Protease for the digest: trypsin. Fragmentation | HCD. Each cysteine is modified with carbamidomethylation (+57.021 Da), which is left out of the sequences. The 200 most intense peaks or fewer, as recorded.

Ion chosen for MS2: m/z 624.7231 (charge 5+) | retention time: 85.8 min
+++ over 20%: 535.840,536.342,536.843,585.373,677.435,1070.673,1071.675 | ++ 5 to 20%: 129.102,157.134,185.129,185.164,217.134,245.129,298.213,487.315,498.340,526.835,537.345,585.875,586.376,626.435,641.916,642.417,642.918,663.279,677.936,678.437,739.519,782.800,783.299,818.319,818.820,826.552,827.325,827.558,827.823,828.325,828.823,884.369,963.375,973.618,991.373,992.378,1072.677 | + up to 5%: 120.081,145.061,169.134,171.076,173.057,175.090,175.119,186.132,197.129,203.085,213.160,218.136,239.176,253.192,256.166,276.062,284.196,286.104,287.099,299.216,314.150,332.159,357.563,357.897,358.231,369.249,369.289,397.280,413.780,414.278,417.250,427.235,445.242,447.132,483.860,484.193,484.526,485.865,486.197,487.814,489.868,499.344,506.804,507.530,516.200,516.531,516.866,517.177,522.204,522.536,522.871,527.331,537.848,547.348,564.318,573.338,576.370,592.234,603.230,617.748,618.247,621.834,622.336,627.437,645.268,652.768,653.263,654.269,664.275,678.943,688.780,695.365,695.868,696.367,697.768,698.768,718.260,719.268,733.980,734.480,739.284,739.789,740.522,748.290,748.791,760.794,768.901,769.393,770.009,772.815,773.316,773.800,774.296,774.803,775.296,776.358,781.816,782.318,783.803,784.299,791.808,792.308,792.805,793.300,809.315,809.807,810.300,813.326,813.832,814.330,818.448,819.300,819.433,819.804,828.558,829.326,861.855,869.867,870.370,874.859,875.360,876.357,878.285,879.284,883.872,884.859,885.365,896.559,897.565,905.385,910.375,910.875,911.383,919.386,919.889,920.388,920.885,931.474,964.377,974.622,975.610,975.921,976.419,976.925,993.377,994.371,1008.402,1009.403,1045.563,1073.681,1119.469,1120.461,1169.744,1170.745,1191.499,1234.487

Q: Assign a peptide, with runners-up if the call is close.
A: DGNCRDCIKDCTSALALVPFSIKPLLR (confidence 0.99)

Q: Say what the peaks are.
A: 175.12 is y1+ +R; 498.34 is y4+ +PLL; 626.44 is y5+ +K; 739.52 is y6+ +I; 826.55 is y7+ +S; 413.78 is y7++; 973.62 is y8+ +F; 487.32 is y8++; 1070.67 is y9+ +P; 535.84 is y9++; 357.56 is y9+++; 1169.74 is y10+ +V; 585.37 is y10++; 641.92 is y11++ +L; 677.44 is y12++ +A; 733.98 is y13++ +L; 173.06 is b2+ +DG; 287.10 is b3+ +N; 447.13 is b4+ +C; 603.23 is b5+ +R; 718.26 is b6+ +D; 878.29 is b7+ +C; 991.37 is b8+ +I; 1119.47 is b9+ +K; 1234.49 is b10+ +D; 617.75 is b10++; 697.77 is b11++ +C; 748.29 is b12++ +T; 791.81 is b13++ +S; 827.33 is b14++ +A; 883.87 is b15++ +L; 919.39 is b16++ +A; 975.92 is b17++ +L; 526.84 is y9-H2O++; 576.37 is y10-H2O++; 739.28 is b12-H2O++; 782.80 is b13-H2O++; 818.32 is b14-H2O++; 874.86 is b15-H2O++; 910.38 is b16-H2O++; 145.06 is a2+; 963.38 is a8+; 157.13 is internal AL-CO; 169.13 is internal VP-CO; 185.13 is internal AL; 185.16 is internal LV-CO; 197.13 is internal VP; 213.16 is internal LV; 217.13 is internal PF-CO; 245.13 is internal PF; 256.17 is internal ALA; 284.20 is internal ALV; 298.21 is internal LAL; 314.15 is internal PFS-H2O; 332.16 is internal PFS; 369.25 is internal ALAL; 397.28 is internal LALV; 445.24 is internal PFSI; 573.34 is internal PFSIK; 120.08 is immonium F; 186.13 is internal AL isotope; 218.14 is internal PF-CO isotope; 299.22 is internal LAL isotope; 357.90 is y9+++ isotope; 358.23 is y9+++ 2nd isotope; 414.28 is y7++ isotope; 487.81 is y8++ isotope; 499.34 is y4+ isotope; 536.34 is y9++ isotope; 536.84 is y9++ 2nd isotope; 537.35 is y9++ 3rd isotope; 585.88 is y10++ isotope; 586.38 is y10++ 2nd isotope; 618.25 is b10++ isotope; 627.44 is y5+ isotope; 642.42 is y11++ isotope; 642.92 is y11++ 2nd isotope; 677.94 is y12++ isotope; 678.44 is y12++ 2nd isotope; 678.94 is y12++ 3rd isotope; 719.27 is b6+ isotope; 734.48 is y13++ isotope; 739.79 is b12-H2O++ isotope; 740.52 is y6+ isotope; 748.79 is b12++ isotope; 783.30 is b13-H2O++ isotope; 783.80 is b13-H2O++ 2nd isotope; 784.30 is b13-H2O++ 3rd isotope; 792.31 is b13++ isotope; 792.81 is b13++ 2nd isotope; 793.30 is b13++ 3rd isotope; 818.82 is b14-H2O++ isotope; 827.56 is y7+ isotope; 827.82 is b14++ isotope; 828.33 is b14++ 2nd isotope; 828.56 is y7+ 2nd isotope; 828.82 is b14++ 3rd isotope; 875.36 is b15-H2O++ isotope; 879.28 is b7+ isotope; 884.37 is b15++ isotope; 910.88 is b16-H2O++ isotope; 911.38 is b16-H2O++ 2nd isotope; 919.89 is b16++ isotope; 920.39 is b16++ 2nd isotope; 920.89 is b16++ 3rd isotope; 964.38 is a8+ isotope; 974.62 is y8+ isotope; 976.42 is b17++ isotope; 976.93 is b17++ 2nd isotope; 992.38 is b8+ isotope; 993.38 is b8+ 2nd isotope; 1071.68 is y9+ isotope; 1072.68 is y9+ 2nd isotope; 1073.68 is y9+ 3rd isotope; 1170.75 is y10+ isotope